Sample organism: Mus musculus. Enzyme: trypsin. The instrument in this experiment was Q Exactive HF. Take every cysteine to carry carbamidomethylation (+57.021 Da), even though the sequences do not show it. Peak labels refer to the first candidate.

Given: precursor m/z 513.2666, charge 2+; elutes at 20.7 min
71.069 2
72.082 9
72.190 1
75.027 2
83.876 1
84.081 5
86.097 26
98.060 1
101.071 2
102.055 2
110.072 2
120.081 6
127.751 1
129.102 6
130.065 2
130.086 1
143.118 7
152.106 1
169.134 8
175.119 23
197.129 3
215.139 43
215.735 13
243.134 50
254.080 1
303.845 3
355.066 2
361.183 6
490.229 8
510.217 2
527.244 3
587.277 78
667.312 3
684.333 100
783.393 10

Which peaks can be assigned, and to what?
175.119  y1 +R
361.183  y3 +AD
490.229  y4 +E
587.277  y5 +P
684.333  y6 +P
783.393  y7 +V
243.134  b2 +LE
667.312  y6-NH3
215.139  a2
169.134  int(VP-CO)
197.129  int(VP)
510.217  int(PPEAD)
72.082  immonium V
86.097  immonium L/I
102.055  immonium E

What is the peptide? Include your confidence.
LEVPPEADR
How sure: almost certain

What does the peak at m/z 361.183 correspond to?
What appears at m/z 361.183 is y3, namely the last 3 residues (ADR), charge 1+.

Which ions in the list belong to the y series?
y1, y3, y4, y5, y6 and y7.

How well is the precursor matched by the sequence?
Expected m/z 513.2667; deviation -0.3 ppm.

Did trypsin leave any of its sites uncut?
Zero missed sites.